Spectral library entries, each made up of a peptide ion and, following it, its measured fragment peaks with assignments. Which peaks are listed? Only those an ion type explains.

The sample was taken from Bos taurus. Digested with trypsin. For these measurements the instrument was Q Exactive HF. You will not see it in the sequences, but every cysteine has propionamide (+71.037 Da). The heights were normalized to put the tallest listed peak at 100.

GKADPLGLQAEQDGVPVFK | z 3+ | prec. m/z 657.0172
{490.302, 100} [y4], {639.346, 46} [b7], {761.420, 46} [y7], {294.182, 38} [y2], {752.426, 34} [b8], {872.446, 31} [y8-NH3],
{880.474, 28} [b9], {147.113, 27} [y1], {1089.551, 24} [y10], {372.186, 24} [b4], {646.391, 23} [y6], {582.320, 22} [b6],
{889.466, 21} [y8], {197.128, 13} [y3^2], {344.195, 13} [a4], {171.113, 13} [internal LG], {436.236, 12} [y8-H2O^2], {186.124, 11} [b2],
{600.803, 11} [y11-NH3^2], {376.716, 11} [b8^2], {355.161, 11} [b4-NH3], {476.270, 10} [b10^2], {242.148, 10} [internal LQ], {143.118, 9} [internal LG-CO],
{284.124, 9} [internal ADP]
Confidence in the match: 0.99

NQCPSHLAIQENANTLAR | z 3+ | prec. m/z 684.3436
{243.109, 100} [b2], {888.439, 100} [y8], {759.403, 98} [y7], {1016.503, 97} [y9], {226.083, 74} [b2-NH3], {922.425, 71} [b8],
{574.331, 66} [y5], {645.361, 64} [y6], {1129.607, 56} [y10], {1200.639, 44} [y11], {417.153, 41} [b3], {175.119, 40} [y1]
Confidence in the match: 0.99